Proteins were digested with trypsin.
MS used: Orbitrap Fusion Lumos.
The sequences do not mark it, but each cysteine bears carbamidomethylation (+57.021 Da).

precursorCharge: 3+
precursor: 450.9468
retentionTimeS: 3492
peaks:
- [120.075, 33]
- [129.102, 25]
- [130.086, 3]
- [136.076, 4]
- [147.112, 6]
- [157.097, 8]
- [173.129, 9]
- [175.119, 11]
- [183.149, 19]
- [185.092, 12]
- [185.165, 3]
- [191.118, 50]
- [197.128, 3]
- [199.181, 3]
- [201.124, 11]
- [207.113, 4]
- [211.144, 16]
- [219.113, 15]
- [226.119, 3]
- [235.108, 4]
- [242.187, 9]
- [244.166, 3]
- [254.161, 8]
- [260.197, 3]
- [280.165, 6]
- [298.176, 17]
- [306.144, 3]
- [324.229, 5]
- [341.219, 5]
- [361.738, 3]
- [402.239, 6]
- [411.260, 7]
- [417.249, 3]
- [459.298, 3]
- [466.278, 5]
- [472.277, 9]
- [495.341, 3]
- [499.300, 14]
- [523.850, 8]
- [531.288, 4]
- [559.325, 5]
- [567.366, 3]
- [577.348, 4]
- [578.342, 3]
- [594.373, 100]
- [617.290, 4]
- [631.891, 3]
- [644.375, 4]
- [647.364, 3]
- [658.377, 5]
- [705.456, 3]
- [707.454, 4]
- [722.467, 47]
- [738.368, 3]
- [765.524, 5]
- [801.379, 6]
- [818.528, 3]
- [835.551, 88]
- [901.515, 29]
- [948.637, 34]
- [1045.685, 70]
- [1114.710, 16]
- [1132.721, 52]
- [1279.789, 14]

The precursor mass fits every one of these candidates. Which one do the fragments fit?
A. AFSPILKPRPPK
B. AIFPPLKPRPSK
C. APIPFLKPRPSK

AFSPILKPRPPK, listed as A. In terms of matched b and y ions, the counts are 13 for A, 2 for B and 2 for C.

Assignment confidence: 0.99
Fragment ions:
| m/z | ion |
|---|---|
| 594.373 | y5 |
| 835.551 | y7 |
| 1045.685 | y9 |
| 1132.721 | y10 |
| 191.118 | a2 |
| 722.467 | y6 |
| 948.637 | y8 |
| 129.102 | y1-H2O |
| 183.149 | int. PI-CO |
| 298.176 | int. SPI |
| 211.144 | int. PI |
| 1114.710 | y10-H2O |
| 219.113 | b2 |
| 1279.789 | y11 |
| 185.092 | int. SP |
| 242.187 | int. LK |
| 157.097 | int. SP-CO |
| 254.161 | int. PR |
| 411.260 | int. SPIL |
| 280.165 | int. SPI-H2O |
| 147.112 | y1 |
| 324.229 | int. PIL |
| 341.219 | y3 |
| 207.113 | int. FS-CO |
| 235.108 | int. FS |
| 577.348 | y5-NH3 |
| 244.166 | y2 |
| 130.086 | y1-NH3 |
| 361.738 | y6²⁺ |
| 818.528 | y7-NH3 |
| 495.341 | int. LKPR |
| 306.144 | b3 |
| 631.891 | y11-NH3²⁺ |